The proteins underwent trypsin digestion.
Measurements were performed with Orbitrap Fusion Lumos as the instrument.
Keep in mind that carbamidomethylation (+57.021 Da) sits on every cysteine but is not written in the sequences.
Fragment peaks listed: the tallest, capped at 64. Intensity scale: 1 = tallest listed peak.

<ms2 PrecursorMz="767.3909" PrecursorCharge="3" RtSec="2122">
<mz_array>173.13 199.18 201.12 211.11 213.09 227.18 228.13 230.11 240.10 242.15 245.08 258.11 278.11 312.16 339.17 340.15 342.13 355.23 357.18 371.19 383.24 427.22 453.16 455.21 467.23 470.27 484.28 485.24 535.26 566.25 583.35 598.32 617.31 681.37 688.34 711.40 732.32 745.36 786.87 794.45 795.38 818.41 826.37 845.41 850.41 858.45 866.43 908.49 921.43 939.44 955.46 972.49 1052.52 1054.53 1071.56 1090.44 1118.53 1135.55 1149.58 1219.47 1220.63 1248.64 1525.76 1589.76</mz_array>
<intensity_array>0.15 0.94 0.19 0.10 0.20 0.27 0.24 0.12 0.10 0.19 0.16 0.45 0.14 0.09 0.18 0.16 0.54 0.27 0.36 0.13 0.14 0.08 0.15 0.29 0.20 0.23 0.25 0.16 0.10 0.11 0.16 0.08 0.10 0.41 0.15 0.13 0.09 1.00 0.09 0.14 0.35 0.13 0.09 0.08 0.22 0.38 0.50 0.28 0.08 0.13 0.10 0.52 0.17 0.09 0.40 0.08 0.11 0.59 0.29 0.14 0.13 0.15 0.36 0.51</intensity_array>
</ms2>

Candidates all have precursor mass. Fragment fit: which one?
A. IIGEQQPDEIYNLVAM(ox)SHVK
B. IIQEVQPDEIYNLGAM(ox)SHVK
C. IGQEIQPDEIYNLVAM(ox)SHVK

B, namely IIQEVQPDEIYNLGAM(ox)SHVK. The b and y ion matches total 5 for A, 17 for B and 4 for C.

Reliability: very high
Peak identities: 199.18: a2, 213.09: int(PD), 227.18: b2, 228.13: int(VQ), 230.11: int(QE-CO), 240.10: int(QE-H2O), 242.15: int(IQ), 245.08: int(DE), 258.11: int(QE), 278.11: int(YN), 339.17: int(QEV-H2O), 342.13: int(PDE), 355.23: b3, 357.18: int(QEV), 371.19: int(IQE), 383.24: y3, 455.21: int(PDEI), 470.27: y4, 484.28: b4, 485.24: int(QEVQ), 583.35: b5, 617.31: y5, 681.37: y7-CH4SO, 688.34: y6, 711.40: b6, 732.32: int(PDEIYN), 745.36: y7, 786.87: y14-NH3^2+, 794.45: y8-CH4SO, 795.38: y14^2+, 850.41: y15-H2O^2+, 858.45: y8, 908.49: y9-CH4SO, 955.46: y9-NH3, 972.49: y9, 1052.52: b9, 1071.56: y10-CH4SO, 1118.53: y10-NH3, 1135.55: y10, 1248.64: y11, 1525.76: y14-CH4SO, 1589.76: y14